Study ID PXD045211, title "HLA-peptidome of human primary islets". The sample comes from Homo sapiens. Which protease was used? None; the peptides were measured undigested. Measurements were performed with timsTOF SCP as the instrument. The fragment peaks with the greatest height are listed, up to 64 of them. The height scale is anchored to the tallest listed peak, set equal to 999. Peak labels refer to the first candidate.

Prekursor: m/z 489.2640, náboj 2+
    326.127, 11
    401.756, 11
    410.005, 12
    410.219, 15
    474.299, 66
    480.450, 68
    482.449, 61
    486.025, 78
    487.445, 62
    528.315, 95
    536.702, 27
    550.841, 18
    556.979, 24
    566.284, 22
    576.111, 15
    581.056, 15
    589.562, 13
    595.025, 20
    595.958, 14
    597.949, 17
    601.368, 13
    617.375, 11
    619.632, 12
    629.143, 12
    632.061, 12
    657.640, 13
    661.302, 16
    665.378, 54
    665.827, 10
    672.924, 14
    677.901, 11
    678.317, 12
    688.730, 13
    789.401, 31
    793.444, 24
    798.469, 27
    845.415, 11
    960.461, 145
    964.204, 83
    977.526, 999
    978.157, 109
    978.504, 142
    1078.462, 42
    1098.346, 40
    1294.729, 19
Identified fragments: 528.315: y5, 665.378: y6 +H, 793.444: y7 +Q, 661.302: b6, 789.401: b7 +K, 977.526: precursor
Interpretation: SPQHPNKGL
Assignment confidence: highly likely, 90%
Mods: none | Formula: C42H68N14O13 | Mass error: +4.5 ppm | Intensity explained: 48% | Bond coverage: 5 of 8 | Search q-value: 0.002 | Protein match: Olfactomedin-4 (OLFM4, Q6UX06) | Protein positions: 279-287 | Neutral mass: 976.513 Da